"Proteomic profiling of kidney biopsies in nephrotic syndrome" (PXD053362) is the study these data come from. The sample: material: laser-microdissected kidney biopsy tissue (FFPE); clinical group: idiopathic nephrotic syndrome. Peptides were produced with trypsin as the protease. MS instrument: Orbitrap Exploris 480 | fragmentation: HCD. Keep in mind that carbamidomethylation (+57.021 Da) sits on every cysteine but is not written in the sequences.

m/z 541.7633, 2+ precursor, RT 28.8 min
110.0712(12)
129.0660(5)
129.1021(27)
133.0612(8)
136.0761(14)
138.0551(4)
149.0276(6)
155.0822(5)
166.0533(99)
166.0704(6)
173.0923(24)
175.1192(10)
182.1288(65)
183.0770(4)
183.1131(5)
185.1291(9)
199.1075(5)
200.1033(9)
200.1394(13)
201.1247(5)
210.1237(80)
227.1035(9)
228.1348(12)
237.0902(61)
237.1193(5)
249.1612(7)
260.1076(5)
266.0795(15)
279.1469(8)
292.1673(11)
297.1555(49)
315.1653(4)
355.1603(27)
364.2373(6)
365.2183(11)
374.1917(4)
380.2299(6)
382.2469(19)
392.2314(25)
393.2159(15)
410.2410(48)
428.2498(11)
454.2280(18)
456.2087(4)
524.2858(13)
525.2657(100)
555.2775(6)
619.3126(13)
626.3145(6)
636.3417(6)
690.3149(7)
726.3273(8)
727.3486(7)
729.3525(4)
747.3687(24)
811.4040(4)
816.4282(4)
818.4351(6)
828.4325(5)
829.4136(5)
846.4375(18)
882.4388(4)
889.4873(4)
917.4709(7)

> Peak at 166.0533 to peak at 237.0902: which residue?
That is a gap of 71.0369, so it matches alanine (A) (residue mass 71.0371).

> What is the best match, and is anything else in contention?
* KYTPEQVAM[Oxidation] (99%)

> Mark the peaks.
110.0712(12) unassigned
129.0660(5) unassigned
129.1021(27) unassigned
133.0612(8) unassigned
136.0761(14) imm Y
138.0551(4) unassigned
149.0276(6) unassigned
155.0822(5) unassigned
166.0533(99) y(1)
166.0704(6) unassigned
173.0923(24) y(2)-CH4SO
175.1192(10) unassigned
182.1288(65) unassigned
183.0770(4) unassigned
183.1131(5) unassigned
185.1291(9) unassigned
199.1075(5) unassigned
200.1033(9) unassigned
200.1394(13) unassigned
201.1247(5) unassigned
210.1237(80) unassigned
227.1035(9) unassigned
228.1348(12) unassigned
237.0902(61) y(2)
237.1193(5) b(4)-NH3++
249.1612(7) unassigned
260.1076(5) unassigned
266.0795(15) unassigned
279.1469(8) unassigned
292.1673(11) b(2)
297.1555(49) unassigned
315.1653(4) unassigned
355.1603(27) internal-PEQ
364.2373(6) unassigned
365.2183(11) a(3)
374.1917(4) b(6)++
380.2299(6) unassigned
382.2469(19) unassigned
392.2314(25) unassigned
393.2159(15) b(3)
410.2410(48) unassigned
428.2498(11) unassigned
454.2280(18) internal-PEQV
456.2087(4) internal-TPEQ
524.2858(13) unassigned
525.2657(100) internal-PEQVA
555.2775(6) unassigned
619.3126(13) b(5)
626.3145(6) y(6)-CH4SO
636.3417(6) unassigned
690.3149(7) y(6)
726.3273(8) unassigned
727.3486(7) unassigned
729.3525(4) b(6)-H2O
747.3687(24) b(6)
811.4040(4) unassigned
816.4282(4) unassigned
818.4351(6) unassigned
828.4325(5) b(7)-H2O
829.4136(5) b(7)-NH3
846.4375(18) b(7)
882.4388(4) unassigned
889.4873(4) unassigned
917.4709(7) b(8)